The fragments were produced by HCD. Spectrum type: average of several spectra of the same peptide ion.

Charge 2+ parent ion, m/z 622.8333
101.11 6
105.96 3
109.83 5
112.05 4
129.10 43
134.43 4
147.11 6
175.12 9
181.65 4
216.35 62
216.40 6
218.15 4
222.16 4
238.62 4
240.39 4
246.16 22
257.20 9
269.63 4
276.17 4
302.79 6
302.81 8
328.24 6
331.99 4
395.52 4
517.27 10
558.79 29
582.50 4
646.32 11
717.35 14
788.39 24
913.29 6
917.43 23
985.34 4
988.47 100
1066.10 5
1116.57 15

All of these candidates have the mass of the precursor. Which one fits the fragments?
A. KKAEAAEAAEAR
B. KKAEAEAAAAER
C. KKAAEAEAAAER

Option A. Matched b and y ions: 12 for A, 10 for B and 10 for C.

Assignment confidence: 0.99
Annotation: 101.11 [a1], 175.12 [y1], 246.16 [y2], 257.20 [b2], 328.24 [b3], 517.27 [y5], 558.79 [y11^2], 646.32 [y6], 717.35 [y7], 788.39 [y8], 917.43 [y9], 988.47 [y10], 1116.57 [y11]